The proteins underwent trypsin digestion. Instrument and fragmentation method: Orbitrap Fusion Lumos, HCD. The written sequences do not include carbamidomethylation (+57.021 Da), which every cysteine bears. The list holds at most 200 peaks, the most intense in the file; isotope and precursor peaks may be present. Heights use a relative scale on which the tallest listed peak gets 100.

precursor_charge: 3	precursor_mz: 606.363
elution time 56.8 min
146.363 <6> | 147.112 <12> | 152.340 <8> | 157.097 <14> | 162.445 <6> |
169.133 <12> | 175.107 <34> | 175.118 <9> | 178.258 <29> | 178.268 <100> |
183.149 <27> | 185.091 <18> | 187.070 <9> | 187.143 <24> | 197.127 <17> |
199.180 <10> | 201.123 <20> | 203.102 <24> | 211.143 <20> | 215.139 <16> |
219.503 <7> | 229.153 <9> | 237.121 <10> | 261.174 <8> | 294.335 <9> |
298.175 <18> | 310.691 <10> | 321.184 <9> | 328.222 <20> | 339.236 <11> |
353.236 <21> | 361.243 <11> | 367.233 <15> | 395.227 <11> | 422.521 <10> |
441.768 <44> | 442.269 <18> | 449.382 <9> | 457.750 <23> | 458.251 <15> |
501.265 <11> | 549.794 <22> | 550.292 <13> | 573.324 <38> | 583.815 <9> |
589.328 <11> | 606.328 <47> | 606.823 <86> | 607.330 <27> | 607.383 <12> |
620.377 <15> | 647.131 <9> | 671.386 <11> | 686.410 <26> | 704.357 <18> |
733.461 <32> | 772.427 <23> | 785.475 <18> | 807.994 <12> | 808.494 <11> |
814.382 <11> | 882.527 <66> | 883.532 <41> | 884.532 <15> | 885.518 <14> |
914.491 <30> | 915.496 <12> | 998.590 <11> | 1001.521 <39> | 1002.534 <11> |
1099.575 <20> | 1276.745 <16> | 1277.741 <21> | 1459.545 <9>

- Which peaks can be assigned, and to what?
  147.11 is y1 +K, 361.24 is y3 +TI, 573.32 is y5 +PD, 686.41 is y6 +I, 785.48 is y7 +V, 882.53 is y8 +P, 441.77 is y8 2+, 1276.75 is y12, 807.99 is y15 2+ +PLK, 203.10 is b2 +TT, 185.09 is b2-H2O, 395.23 is b4-H2O, 620.38 is b6-H2O, 310.69 is b6-H2O 2+, 175.11 is a2, 298.18 is internal SPL, 339.24 is internal PLK, 442.27 is y8 2+ isotope, 808.49 is y15 2+ isotope, 883.53 is y8 isotope, 884.53 is y8 2nd isotope, 1277.74 is y12 isotope

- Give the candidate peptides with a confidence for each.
  TTPLKPSPLPVIPDTIK
Estimated confidence: 0.99
Further peaks fit a co-eluting peptide: TILLTLTGQPR (2+), giving 175.12 is y1, 215.14 is b2, 328.22 is b3, 671.39 is y6, 772.43 is y7, 885.52 is y8, 998.59 is y9